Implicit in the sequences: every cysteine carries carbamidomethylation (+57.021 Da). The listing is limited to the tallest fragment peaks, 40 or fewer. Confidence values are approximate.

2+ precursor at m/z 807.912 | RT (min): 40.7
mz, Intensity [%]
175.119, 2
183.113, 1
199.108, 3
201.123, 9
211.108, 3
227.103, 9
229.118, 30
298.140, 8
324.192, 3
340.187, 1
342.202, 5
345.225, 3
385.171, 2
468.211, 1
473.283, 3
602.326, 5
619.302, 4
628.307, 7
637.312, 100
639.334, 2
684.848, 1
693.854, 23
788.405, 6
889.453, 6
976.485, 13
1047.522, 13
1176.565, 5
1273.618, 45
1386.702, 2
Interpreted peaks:
mz,ion
175.119,y1+ +R
345.225,y3+ +GL
473.283,y4+ +Q
602.326,y5+ +E
788.405,y6+ +W
889.453,y7+ +T
976.485,y8+ +S
1047.522,y9+ +A
1176.565,y10+ +E
1273.618,y11+ +P
637.312,y11++
1386.702,y12+ +L
693.854,y12++
229.118,b2+ +EV
342.202,b3+ +L
639.334,b6+ +PEA
628.307,y11-H2O++
684.848,y12-H2O++
211.108,b2-H2O+
324.192,b3-H2O+
201.123,a2+
199.108,int PE-CO
227.103,int PE
298.140,int PEA
340.187,int LPE
385.171,int PEAS
Sequences that fit:
* EVLPEASTWEQGLR (99%)
PTMs: none; Elemental formula: C71H111N19O24; Cleavages seen: 11 of 13; Precursor neutral mass: 1613.809 Da; Residues whose order the peaks leave open: E1-V2, G12-L13

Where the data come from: Sample conditions: run type: standard. Ions fragmented via HCD. The sample consists of synthetic peptides.